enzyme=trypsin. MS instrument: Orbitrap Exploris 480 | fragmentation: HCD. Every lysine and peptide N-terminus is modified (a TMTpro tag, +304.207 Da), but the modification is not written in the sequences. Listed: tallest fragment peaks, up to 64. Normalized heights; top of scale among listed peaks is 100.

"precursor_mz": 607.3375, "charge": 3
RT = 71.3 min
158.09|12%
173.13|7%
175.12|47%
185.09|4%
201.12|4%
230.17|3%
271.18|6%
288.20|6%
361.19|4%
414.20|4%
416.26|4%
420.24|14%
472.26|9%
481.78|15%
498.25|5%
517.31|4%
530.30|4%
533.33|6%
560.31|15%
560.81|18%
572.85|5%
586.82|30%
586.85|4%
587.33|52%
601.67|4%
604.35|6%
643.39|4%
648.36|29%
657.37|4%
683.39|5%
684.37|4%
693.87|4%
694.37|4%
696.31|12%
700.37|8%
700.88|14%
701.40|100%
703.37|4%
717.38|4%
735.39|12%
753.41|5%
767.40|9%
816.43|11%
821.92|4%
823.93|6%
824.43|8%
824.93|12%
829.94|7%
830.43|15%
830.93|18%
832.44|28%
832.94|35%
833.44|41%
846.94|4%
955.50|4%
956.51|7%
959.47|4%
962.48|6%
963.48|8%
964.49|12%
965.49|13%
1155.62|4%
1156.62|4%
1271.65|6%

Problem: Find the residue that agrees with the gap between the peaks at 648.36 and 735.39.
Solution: With a residue mass of 87.03, serine (S) matches the gap of 87.03.

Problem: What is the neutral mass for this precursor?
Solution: 1818.991 Da, the result of (m/z minus 1.00728) times 3.

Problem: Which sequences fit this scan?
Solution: DIDSLRDPSTQLR - 99%

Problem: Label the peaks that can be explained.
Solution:
ion	m/z
y(6)	701.40
y(1)	175.12
y(10)^2	586.82
b(3)	648.36
b(7)^2 iso1	560.81
b(7)^2	560.31
y(12)^2	700.88
b(1)	420.24
y(1)-NH3	158.09
b(4)	735.39
y(7)	816.43
internal DSLR	472.26
internal SL-CO	173.13
y(2)-NH3	271.18
y(5)	604.35
b(2)	533.33
y(2)	288.20
y(6)-H2O	683.39
internal SL	201.12
y(6)-NH3	684.37
y(10)-NH3 iso1	1156.62
y(8)-NH3	955.50
b(4)-H2O	717.38
y(4)	517.31
internal PSTQ	414.20
y(10)-NH3	1155.62
internal PS	185.09
b(10)-H2O^2 iso1	694.37
y(3)	416.26
b(10)-H2O^2	693.87

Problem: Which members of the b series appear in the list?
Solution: b1, b2, b3, b4 and b7.

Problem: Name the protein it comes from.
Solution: Cation-independent mannose-6-phosphate receptor (Igf2r, Q07113), residues 209 to 221.